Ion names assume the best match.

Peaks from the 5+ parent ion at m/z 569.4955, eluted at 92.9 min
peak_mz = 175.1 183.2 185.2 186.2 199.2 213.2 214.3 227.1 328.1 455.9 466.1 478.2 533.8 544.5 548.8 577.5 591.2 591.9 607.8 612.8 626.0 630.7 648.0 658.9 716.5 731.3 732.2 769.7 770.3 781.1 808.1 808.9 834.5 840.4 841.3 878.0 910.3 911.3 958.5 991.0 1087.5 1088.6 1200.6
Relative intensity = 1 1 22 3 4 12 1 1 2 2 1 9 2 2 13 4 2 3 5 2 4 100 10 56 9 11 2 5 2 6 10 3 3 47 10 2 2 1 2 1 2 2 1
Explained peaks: y10^2 591.2 | y11^2 648.0 | y12^3 478.2 | y13^2 781.1 | y15^3 607.8 | y18^3 731.3 | y19^3 769.7 | y20^3 808.1 | y21^3 840.4 | b2 213.2 | a2 185.2 | y12^2 or y6 716.5
Rank 1: VILPDDVRDFIEHLDRPPGSSYFR
Probability: 99%
Modified residues: none
Formula: C129H195N35O38
Calculated monoisotopic mass: 2842.4402 Da
Precursor mass error: +0.3 ppm
Cleavages seen: 10 of 23
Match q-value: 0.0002
Organism: Mus musculus
Order not fixed by the main ion series: V1-I2, V7-D9, F10-I11, D15-R24

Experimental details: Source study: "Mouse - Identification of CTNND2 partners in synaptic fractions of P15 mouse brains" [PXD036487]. Sample organism: Mus musculus. Recorded for this sample: strain: Swiss; material: brain synaptic membrane fraction; time: postnatal day 15. The digestion used trypsin. The mass spectrometer used was Orbitrap Fusion, with HCD as the fragmentation method. Expect fragment mass errors of up to 0.5 m/z.